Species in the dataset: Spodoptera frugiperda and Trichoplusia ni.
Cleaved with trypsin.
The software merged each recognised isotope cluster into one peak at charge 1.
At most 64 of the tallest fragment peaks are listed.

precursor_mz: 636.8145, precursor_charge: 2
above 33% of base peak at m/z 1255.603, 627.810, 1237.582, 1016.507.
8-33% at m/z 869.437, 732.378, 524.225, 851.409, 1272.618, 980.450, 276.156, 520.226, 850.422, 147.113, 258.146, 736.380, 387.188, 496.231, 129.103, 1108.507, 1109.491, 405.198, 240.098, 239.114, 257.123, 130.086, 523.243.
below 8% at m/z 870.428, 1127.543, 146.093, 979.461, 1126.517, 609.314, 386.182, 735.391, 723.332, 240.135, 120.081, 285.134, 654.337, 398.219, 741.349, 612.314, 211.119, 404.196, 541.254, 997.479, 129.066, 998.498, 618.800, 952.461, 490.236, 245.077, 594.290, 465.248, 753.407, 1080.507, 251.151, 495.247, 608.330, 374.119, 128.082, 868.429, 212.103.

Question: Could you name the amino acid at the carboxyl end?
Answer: Lysine, K.

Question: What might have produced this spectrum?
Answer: QQFHLVDEEK
Posterior probability: 0.99

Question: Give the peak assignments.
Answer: F immonium at 120.081 | y1-H2O at 129.103 | y1-NH3 at 130.086 | y1 at 147.113 | b2-H2O at 239.114 | b2-NH3 at 240.098 | DE internal at 245.077 | HL internal at 251.151 | b2 at 257.123 | y2-H2O at 258.146 | y2 at 276.156 | FH internal at 285.134 | DEE internal at 374.119 | b3-H2O at 386.182 | y3-H2O at 387.188 | FHL internal at 398.219 | b3 at 404.196 | y3 at 405.198 | HLVD internal at 465.248 | b8-H2O 2+ at 490.236 | y4 at 520.226 | b4-H2O at 523.243 | b4-NH3 at 524.225 | b4 at 541.254 | prec-H2O 2+ at 627.810 | b5 at 654.337 | y6 at 732.378 | b6-H2O at 735.391 | b6-NH3 at 736.380 | b6 at 753.407 | b7-H2O at 850.422 | b7-NH3 at 851.409 | b7 at 868.429 | y7 at 869.437 | b8-H2O at 979.461 | b8-NH3 at 980.450 | b8 at 997.479 | y8-H2O at 998.498 | y8 at 1016.507 | b9-H2O at 1108.507 | b9-NH3 at 1109.491 | b9 at 1126.517 | y9-NH3 at 1127.543 | prec at 1272.618